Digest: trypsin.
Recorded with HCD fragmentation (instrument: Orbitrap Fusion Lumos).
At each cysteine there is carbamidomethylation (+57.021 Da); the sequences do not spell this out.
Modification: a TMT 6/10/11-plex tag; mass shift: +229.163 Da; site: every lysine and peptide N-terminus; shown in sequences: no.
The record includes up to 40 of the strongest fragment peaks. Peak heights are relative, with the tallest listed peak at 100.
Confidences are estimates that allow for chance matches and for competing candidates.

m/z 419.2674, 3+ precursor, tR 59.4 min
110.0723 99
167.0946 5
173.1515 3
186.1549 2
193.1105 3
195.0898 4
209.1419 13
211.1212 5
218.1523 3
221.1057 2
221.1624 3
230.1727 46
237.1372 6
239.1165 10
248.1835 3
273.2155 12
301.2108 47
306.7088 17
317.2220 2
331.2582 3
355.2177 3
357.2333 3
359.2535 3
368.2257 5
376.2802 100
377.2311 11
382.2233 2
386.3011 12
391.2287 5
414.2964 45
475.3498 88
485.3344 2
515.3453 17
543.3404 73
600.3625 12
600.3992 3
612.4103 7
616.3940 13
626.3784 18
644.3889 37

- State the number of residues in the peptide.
  7 residues in total.

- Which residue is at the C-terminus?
  Lysine, i.e. K.

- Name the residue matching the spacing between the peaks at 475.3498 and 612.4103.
  Gap: 137.0605 | Match: histidine (H) | Residue mass: 137.0589

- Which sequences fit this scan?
  ALETHVK
Probability correct: 0.99

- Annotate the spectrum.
  376.28: y1+ +K
475.35: y2+ +V
612.41: y3+ +H
306.71: y3++
357.23: y4++ +T
301.21: b1+ +A
414.30: b2+ +L
543.34: b3+ +E
644.39: b4+ +T
391.23: b5++ +H
359.25: y1-NH3+
626.38: b4-H2O+
382.22: b5-H2O++
273.22: a1+
386.30: a2+
515.35: a3+
616.39: a4+
209.14: int. HV-CO
211.12: int. TH-CO
221.11: int. TH-H2O
237.14: int. HV
239.12: int. TH
110.07: imm. H
230.17: cleaved tag